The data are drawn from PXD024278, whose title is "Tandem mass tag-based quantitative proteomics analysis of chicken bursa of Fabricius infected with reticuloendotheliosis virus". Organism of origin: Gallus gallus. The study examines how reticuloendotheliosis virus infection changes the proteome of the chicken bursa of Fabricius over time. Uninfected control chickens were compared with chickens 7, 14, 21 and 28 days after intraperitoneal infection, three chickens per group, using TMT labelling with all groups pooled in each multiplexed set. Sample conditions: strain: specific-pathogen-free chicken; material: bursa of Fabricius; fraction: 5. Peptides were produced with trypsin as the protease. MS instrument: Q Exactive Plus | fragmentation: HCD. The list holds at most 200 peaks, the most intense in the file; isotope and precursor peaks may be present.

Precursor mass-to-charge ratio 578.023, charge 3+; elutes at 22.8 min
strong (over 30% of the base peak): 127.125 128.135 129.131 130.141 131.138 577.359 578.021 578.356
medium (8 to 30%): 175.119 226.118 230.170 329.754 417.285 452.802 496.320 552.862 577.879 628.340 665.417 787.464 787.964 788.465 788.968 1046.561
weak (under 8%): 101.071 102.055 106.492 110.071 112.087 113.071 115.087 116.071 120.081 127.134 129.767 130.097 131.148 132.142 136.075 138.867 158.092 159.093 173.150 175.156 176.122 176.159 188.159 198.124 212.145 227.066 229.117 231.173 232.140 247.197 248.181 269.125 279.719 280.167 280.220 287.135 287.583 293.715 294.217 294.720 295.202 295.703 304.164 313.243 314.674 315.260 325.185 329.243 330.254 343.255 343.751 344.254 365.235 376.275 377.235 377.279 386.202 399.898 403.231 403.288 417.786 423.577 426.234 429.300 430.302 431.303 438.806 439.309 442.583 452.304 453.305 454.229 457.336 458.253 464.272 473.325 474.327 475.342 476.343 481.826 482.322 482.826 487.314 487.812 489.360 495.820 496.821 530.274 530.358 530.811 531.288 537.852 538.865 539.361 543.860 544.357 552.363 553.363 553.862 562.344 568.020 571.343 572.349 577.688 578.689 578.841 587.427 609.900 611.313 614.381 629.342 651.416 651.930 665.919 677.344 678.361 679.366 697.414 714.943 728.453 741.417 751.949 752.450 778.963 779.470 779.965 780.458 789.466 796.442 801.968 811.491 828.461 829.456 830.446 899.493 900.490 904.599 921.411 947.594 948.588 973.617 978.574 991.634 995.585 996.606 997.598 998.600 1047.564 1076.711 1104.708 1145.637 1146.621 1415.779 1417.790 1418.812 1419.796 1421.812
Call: [+229.1629]-K[+229.1629]VFASLPQVER
Est. probability: 0.99
Elemental formula: C74[13C]8H136N18[15N]2O20; Calculated monoisotopic mass: 1731.0449 Da; Intensity explained: 66%; Backbone bonds with an ion: 10 of 10; Organism: Gallus gallus; Order taken from the database: none
Fragment ions:
m/z 175.119: y1
m/z 304.164: y2
m/z 403.231: y3
m/z 531.288: y4
m/z 628.340: y5
m/z 314.674: y5(2+)
m/z 741.417: y6
m/z 828.461: y7
m/z 899.493: y8
m/z 1046.561: y9
m/z 1145.637: y10
m/z 587.427: b1
m/z 294.217: b1(2+)
m/z 343.751: b2(2+)
m/z 417.285: b3(2+)
m/z 904.599: b4
m/z 452.802: b4(2+)
m/z 991.634: b5
m/z 496.320: b5(2+)
m/z 1104.708: b6
m/z 552.862: b6(2+)
m/z 665.417: b8(2+)
m/z 779.470: b10(2+)
m/z 158.092: y1-NH3
m/z 287.135: y2-NH3
m/z 386.202: y3-NH3
m/z 611.313: y5-NH3
m/z 973.617: b5-H2O
m/z 487.314: b5-H2O(2+)
m/z 543.860: b6-H2O(2+)
m/z 572.349: precursor-NH3(3+)
m/z 578.021: precursor(3+)
m/z 198.124: int(PQ-CO)
m/z 226.118: int(PQ)
m/z 229.117: int(VE)
m/z 325.185: int(PQV)
m/z 426.234: int(SLPQ)
m/z 454.229: int(PQVE)
m/z 101.071: imm Q
m/z 102.055: imm E
m/z 112.087: imm R-NH3
m/z 120.081: imm F
m/z 230.170: whole tag
m/z 127.125: reporter ion
m/z 127.134: reporter ion
m/z 128.135: reporter ion
m/z 129.131: reporter ion
m/z 130.141: reporter ion
m/z 131.138: reporter ion
m/z 131.148: reporter ion
m/z 132.142: reporter ion isotope
m/z 176.122: y1 isotope
m/z 231.173: whole tag isotope
m/z 294.720: b1(2+) isotope
m/z 344.254: b2(2+) isotope
m/z 417.786: b3(2+) isotope
m/z 453.305: b4(2+) isotope
m/z 487.812: b5-H2O(2+) isotope
m/z 496.821: b5(2+) isotope
m/z 544.357: b6-H2O(2+) isotope
m/z 553.363: b6(2+) isotope
m/z 553.862: b6(2+) 2nd isotope
m/z 578.356: precursor(3+) isotope
m/z 578.689: precursor(3+) 2nd isotope
m/z 629.342: y5 isotope
m/z 665.919: b8(2+) isotope
m/z 779.965: b10(2+) isotope
m/z 900.490: y8 isotope
m/z 1047.564: y9 isotope